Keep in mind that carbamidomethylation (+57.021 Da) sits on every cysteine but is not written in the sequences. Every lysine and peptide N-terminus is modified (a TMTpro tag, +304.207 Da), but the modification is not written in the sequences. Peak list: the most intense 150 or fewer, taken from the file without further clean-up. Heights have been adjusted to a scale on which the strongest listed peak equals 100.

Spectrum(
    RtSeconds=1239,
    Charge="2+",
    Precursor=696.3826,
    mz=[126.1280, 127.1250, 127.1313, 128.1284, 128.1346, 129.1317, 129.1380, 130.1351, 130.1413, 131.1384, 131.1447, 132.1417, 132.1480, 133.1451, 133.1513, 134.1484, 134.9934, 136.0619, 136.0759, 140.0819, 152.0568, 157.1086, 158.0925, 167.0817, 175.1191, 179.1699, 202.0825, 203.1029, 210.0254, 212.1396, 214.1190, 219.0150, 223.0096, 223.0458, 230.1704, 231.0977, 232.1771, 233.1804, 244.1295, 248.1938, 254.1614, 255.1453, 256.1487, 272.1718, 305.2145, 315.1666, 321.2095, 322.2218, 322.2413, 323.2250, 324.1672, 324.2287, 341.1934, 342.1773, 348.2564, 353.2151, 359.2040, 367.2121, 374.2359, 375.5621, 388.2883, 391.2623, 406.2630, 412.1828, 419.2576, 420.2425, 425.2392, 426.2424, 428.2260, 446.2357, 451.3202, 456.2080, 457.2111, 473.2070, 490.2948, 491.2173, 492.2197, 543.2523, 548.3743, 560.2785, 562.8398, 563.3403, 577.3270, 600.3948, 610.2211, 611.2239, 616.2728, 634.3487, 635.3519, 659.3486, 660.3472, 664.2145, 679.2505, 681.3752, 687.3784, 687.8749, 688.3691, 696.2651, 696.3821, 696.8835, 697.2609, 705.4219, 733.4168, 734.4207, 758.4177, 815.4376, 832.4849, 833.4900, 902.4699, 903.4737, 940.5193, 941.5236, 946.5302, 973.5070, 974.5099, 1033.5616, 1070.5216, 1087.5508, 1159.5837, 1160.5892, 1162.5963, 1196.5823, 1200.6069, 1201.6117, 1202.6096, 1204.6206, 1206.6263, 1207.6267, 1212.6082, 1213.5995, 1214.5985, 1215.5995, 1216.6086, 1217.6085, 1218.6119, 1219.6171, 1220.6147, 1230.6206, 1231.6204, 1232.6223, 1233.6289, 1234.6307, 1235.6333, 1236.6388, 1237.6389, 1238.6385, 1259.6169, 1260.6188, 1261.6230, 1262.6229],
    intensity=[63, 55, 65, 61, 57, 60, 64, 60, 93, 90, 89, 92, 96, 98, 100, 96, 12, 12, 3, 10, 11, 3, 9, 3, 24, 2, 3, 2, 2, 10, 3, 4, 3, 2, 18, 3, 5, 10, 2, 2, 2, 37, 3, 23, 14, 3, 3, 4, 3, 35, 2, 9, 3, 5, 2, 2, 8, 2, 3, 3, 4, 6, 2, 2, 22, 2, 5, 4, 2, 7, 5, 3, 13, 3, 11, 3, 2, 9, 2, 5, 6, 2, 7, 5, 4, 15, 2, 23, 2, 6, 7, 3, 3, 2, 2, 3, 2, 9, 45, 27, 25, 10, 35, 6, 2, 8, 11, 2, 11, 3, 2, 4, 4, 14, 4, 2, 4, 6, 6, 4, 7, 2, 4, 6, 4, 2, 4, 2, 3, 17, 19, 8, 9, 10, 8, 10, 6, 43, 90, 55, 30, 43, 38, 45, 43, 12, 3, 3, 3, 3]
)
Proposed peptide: NASGVVNSSPR
Conf.: 0.99
Molecular formula: C51[13C]7H99N17[15N]2O20
Theoretical neutral mass: 1390.7489 Da
Explained intensity: 65%
Neutral mass: 1390.751 Da
Order not shown by the fragments: none
Peak assignments: 175.1191 = y1, 272.1718 = y2, 359.2040 = y3, 446.2357 = y4, 560.2785 = y5, 659.3486 = y6, 758.4177 = y7, 815.4376 = y8, 902.4699 = y9, 973.5070 = y10, 419.2576 = b1, 490.2948 = b2, 577.3270 = b3, 634.3487 = b4, 733.4168 = b5, 832.4849 = b6, 946.5302 = b7, 1033.5616 = b8, 157.1086 = y1-H2O, 158.0925 = y1-NH3, 254.1614 = y2-H2O, 255.1453 = y2-NH3, 341.1934 = y3-H2O, 342.1773 = y3-NH3, 428.2260 = y4-H2O, 543.2523 = y5-NH3, 391.2623 = a1, 705.4219 = a5, 687.3784 = parent-H2O^2, 687.8749 = parent-NH3^2, 696.3821 = parent^2, 244.1295 = SGV internal, 315.1666 = ASGV internal, 305.2145 = whole tag, 126.1280 = reporter ion, 127.1250 = reporter ion, 127.1313 = reporter ion, 128.1284 = reporter ion, 128.1346 = reporter ion, 129.1317 = reporter ion, 129.1380 = reporter ion, 130.1351 = reporter ion, 130.1413 = reporter ion, 131.1384 = reporter ion, 131.1447 = reporter ion, 132.1417 = reporter ion, 132.1480 = reporter ion, 133.1451 = reporter ion, 133.1513 = reporter ion, 134.1484 = reporter ion, 256.1487 = y2-NH3 isotope, 635.3519 = b4 isotope, 696.8835 = parent^2 isotope, 734.4207 = b5 isotope, 833.4900 = b6 isotope, 903.4737 = y9 isotope, 974.5099 = y10 isotope

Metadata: Material from Mus musculus was analysed. Sample conditions: run type: fraction series; material: leukemia cells from xenograft; health: CRLF2-rearranged Ph-like B-cell acute lymphoblastic leukemia; treatment: ruxolitinib in vivo; extract: TiO2 phosphopeptide enrichment; mixed channels: ruxolitinib 0, 3, 7, 28, 56 days in two xenograft models; fraction: 19. Digestion enzyme: trypsin. These are HCD spectra acquired on Q Exactive HF.